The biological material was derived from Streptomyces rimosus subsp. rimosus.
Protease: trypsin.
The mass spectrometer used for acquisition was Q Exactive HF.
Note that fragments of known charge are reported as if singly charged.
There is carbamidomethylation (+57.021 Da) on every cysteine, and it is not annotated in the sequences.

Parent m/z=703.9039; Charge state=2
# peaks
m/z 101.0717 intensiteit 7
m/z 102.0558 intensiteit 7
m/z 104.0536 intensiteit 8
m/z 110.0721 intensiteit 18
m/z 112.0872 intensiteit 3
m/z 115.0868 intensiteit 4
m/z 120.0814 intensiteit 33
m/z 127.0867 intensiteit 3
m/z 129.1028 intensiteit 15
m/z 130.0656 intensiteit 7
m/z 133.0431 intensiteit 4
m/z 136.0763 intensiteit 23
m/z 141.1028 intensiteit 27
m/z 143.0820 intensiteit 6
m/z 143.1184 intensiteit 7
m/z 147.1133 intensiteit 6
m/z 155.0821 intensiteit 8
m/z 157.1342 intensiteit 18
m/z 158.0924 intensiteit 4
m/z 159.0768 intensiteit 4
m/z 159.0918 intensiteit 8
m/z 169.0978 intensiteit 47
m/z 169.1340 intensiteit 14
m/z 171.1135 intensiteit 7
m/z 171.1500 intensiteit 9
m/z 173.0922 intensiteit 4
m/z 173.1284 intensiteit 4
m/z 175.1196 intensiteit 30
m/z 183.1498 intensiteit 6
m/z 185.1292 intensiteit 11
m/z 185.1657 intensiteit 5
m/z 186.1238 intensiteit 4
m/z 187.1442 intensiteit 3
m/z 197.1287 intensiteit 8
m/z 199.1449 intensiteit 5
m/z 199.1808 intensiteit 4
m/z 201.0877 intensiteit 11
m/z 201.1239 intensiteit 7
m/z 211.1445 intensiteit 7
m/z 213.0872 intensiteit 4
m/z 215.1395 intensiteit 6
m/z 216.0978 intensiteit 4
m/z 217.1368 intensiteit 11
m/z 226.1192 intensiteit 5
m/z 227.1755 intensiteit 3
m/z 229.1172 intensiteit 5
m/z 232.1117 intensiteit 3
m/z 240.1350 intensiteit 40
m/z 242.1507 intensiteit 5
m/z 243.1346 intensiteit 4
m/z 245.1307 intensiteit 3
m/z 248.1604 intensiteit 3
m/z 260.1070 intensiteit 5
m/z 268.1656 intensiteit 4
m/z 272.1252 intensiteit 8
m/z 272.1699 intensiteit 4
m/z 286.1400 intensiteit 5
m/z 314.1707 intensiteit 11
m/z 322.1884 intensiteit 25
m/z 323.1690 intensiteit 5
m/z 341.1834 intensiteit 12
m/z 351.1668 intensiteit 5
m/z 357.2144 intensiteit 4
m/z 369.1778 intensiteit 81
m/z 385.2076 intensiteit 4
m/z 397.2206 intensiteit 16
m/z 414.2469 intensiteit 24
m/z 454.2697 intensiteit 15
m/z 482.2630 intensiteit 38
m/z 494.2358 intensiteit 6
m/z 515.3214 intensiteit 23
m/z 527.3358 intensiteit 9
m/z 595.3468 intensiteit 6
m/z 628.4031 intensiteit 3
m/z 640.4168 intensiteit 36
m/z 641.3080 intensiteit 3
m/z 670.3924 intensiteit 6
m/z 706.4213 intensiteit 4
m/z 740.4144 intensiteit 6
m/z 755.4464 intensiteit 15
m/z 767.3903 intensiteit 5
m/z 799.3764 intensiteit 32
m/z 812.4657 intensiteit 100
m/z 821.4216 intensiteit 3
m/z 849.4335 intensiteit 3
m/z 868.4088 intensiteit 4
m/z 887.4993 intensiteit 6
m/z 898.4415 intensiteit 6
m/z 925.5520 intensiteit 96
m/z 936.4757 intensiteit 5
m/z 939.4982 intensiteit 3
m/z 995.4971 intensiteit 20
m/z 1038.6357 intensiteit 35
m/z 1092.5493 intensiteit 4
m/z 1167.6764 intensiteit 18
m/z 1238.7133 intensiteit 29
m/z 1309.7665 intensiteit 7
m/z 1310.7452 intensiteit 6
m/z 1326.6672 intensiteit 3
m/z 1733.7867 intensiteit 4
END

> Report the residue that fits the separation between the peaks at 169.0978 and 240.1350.
The match is alanine (A): gap 71.0372, residue mass 71.0371.

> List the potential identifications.
PAAEIIGDLLPAAR
Match confidence: 0.99
Could also be: -

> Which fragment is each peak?
- imm. E, 102.0558
- imm. R-NH3, 112.0872
- AA-CO internal, 115.0868
- a2, 141.1028
- AA internal, 143.0820
- IG-CO internal, 143.1184
- y1-NH3, 158.0924
- b2, 169.0978
- IG internal, 171.1135
- AE-CO internal, 173.0922
- y1, 175.1196
- LP-CO internal, 183.1498
- II-CO internal, 199.1808
- AE internal, 201.0877
- DL-CO internal, 201.1239
- LP internal, 211.1445
- EI-CO internal, 215.1395
- II internal, 227.1755
- DL internal, 229.1172
- b3, 240.1350
- EI internal, 243.1346
- AAE internal, 272.1252
- IGD internal, 286.1400
- AEI internal, 314.1707
- a4, 341.1834
- b4-H2O, 351.1668
- b4, 369.1778
- AAEI internal, 385.2076
- y4-NH3, 397.2206
- y4, 414.2469
- y9-H2O^2, 454.2697
- b5, 482.2630
- y5, 527.3358
- b6, 595.3468
- y6, 640.4168
- y7, 755.4464
- b8, 767.3903
- y8, 812.4657
- y9, 925.5520
- y10, 1038.6357
- y11, 1167.6764
- y12, 1238.7133

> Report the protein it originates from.
Sugar phosphatase YfbT (yfbT2, A0ABY3ZA25), residues 50 to 63.

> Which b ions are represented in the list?
b2, b3, b4, b5, b6 and b8.